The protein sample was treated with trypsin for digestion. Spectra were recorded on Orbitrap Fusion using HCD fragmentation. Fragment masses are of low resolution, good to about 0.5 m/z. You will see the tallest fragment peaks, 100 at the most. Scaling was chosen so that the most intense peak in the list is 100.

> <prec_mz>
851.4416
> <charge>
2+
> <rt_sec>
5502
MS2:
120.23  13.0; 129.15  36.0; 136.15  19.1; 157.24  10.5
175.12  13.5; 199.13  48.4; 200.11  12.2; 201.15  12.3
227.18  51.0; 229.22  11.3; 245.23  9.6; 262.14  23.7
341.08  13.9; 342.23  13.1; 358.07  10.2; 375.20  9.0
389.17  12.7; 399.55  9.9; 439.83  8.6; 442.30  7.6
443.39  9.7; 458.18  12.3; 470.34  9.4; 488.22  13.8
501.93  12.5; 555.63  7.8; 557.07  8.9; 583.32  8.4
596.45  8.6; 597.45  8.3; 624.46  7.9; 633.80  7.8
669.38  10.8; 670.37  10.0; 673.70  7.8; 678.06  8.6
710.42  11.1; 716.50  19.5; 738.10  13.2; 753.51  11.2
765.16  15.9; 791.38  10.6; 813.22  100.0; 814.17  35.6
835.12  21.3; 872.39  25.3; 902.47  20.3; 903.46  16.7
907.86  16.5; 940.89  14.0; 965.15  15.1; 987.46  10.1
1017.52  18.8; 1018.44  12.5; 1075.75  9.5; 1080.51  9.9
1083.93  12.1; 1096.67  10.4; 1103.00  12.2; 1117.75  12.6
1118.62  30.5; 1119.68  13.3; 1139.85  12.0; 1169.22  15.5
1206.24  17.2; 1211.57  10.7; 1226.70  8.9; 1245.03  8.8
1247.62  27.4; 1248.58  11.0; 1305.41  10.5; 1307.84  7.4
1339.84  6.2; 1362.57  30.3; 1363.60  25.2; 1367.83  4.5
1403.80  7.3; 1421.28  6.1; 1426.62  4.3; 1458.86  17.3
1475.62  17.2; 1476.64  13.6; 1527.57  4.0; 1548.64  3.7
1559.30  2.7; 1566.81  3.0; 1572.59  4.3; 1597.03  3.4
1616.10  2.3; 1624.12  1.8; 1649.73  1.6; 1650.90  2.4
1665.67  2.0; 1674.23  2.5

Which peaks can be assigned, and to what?
* 175.12 = y1
* 199.13 = a2
* 227.18 = b2
* 262.14 = y2
* 375.20 = y3
* 470.34 = y4-H2O
* 488.22 = y4
* 624.46 = y10++
* 716.50 = y6
* 902.47 = y7
* 1017.52 = y8
* 1018.44 = y8 iso1
* 1118.62 = y9
* 1119.68 = y9 iso1
* 1247.62 = y10
* 1248.58 = y10 iso1
* 1362.57 = y11
* 1363.60 = y11 iso1
* 1475.62 = y12
* 1476.64 = y12 iso1

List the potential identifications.
- IIIDETDWNNLLSR [almost certain, 99%]

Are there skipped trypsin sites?
The peptide contains none.

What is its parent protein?
Centrosomal protein of 44 kDa (cep44, A2RVA7), residues 260 to 273; the same sequence is also encoded elsewhere (other genes: 1).